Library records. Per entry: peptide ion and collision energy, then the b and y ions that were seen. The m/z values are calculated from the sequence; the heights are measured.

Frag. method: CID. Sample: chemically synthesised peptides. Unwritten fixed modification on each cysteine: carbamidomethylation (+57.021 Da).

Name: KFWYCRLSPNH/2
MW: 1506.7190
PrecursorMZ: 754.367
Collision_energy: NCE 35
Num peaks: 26
270.120 40 y2
276.171 70 b2
284.148 20 y5^2
367.172 310 y3
454.204 130 y4
462.250 70 b3
523.745 20 y8^2
527.768 10 b7^2
567.289 50 y5
571.284 90 b8^2
616.785 360 y9^2
619.811 30 b9^2
625.313 100 b4
676.832 220 b10^2
690.319 999 y10^2
723.390 250 y6
785.344 30 b5
883.420 240 y7
941.445 120 b6
1046.484 350 y8
1054.529 260 b7
1141.561 739 b8
1232.563 310 y9
1238.614 20 b9
1352.657 360 b10
1379.631 90 y10

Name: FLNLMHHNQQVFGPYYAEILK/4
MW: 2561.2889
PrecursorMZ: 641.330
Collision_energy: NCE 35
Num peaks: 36
260.197 10 y2
261.160 10 b2
368.716 100 y6^2
373.281 20 y3
454.896 20 b11^3
498.774 380 y8^2
502.324 80 y4
504.248 20 b8^2
522.926 110 b13^3
527.284 160 y9^2
555.277 130 b14^3
573.361 250 y5
600.819 230 y10^2
602.977 10 y15^3
609.631 60 b15^3
619.327 30 b5
632.306 170 b10^2
663.986 70 b16^3
681.840 160 b11^2
687.665 40 b17^3
730.038 20 y18^3
730.679 30 b18^3
736.424 310 y6
755.375 250 b12^2
756.386 60 b6
768.374 80 b19^3
783.885 999 b13^2
806.068 50 b20^3
832.412 30 b14^2
899.487 90 y7
913.943 549 b15^2
995.475 70 b16^2
996.540 50 y8
1053.562 40 y9
1095.515 50 b18^2
1152.057 20 b19^2

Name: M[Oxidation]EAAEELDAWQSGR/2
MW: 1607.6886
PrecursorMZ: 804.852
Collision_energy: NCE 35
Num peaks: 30
232.140 20 y2
277.085 150 b2
319.172 280 y3
348.122 310 b3
419.159 180 b4
447.231 589 y4
466.733 10 y8^2
531.254 10 y9^2
548.202 180 b5
595.775 10 y10^2
631.294 30 y11^2
633.310 769 y5
666.813 30 y12^2
677.245 270 b6
704.347 649 y6
731.334 20 y13^2
790.329 380 b7
819.374 999 y7
905.356 360 b8
932.458 689 y8
976.393 370 b9
1061.501 759 y9
1162.472 410 b10
1190.544 609 y10
1261.581 539 y11
1290.531 250 b11
1332.618 310 y12
1377.563 90 b12
1434.584 30 b13
1461.661 10 y13

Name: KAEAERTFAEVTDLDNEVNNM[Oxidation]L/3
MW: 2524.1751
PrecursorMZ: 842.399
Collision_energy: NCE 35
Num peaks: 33
279.137 69 y2
343.185 34 b6^2
393.180 69 y3
467.243 69 b8^2
502.762 138 b9^2
507.223 241 y4
529.262 103 b5
567.283 482 b10^2
606.292 138 y5
616.817 758 b11^2
667.341 551 b12^2
685.363 103 b6
724.854 448 b13^2
735.334 69 y6
781.396 861 b14^2
786.410 172 b7
895.931 207 b16^2
933.479 34 b8
960.453 723 b17^2
964.404 207 y8
998.968 34 y17^2
1009.987 999 b18^2
1063.489 34 y18^2
1067.008 792 b19^2
1077.488 103 y9
1124.030 654 b20^2
1133.559 103 b10
1163.529 34 y20^2
1192.515 103 y10
1197.547 620 b21^2
1199.047 276 y21^2
1293.563 138 y11
1392.631 69 y12